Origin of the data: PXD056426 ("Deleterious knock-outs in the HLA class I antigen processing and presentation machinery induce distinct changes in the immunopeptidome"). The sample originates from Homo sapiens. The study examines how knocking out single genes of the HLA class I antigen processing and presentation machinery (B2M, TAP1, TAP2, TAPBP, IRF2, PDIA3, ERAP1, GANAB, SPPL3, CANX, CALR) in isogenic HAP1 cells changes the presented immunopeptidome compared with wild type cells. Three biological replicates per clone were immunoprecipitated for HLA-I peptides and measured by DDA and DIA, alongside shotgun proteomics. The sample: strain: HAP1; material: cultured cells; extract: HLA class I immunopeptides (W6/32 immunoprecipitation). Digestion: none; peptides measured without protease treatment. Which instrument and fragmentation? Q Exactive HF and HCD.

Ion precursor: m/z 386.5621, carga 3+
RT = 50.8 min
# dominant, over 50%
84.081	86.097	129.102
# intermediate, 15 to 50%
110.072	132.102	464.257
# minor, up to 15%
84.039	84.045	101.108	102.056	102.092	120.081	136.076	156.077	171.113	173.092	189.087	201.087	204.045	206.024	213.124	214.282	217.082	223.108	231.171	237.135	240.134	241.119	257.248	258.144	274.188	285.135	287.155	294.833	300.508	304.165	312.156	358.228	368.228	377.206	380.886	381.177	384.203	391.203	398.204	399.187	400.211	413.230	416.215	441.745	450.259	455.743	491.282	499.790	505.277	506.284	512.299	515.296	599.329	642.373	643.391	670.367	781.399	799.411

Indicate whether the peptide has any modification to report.
No modifications to list.

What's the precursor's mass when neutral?
1156.664 Da, calculated as (m/z − 1.00728) × 3.

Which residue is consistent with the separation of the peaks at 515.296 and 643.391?
Gap of 128.095 observed, consistent with residue mass 128.095 for lysine (K).

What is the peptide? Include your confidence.
KEASVKFHVL [secure, 99%]

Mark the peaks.
84.05,imm. E-H2O
84.08,imm. K-NH3
86.10,imm. L/I
101.11,a1
102.06,imm. E
110.07,imm. H
120.08,imm. F
132.10,y1
231.17,y2
240.13,b2-H2O
241.12,b2-NH3
258.14,b2
312.16,b3-NH3
368.23,y3
380.89,prec-NH3(3+)
384.20,int. FHV
398.20,b4-H2O
399.19,b4-NH3
413.23,int. KFH
416.22,b4
455.74,b8-NH3(2+)
464.26,b8(2+)
505.28,b9-NH3(2+)
506.28,y9-H2O(2+)
512.30,int. VKFH
515.30,y4
643.39,y5

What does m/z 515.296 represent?
m/z 515.296 = y4; the last 4 residues (FHVL), charge 1+.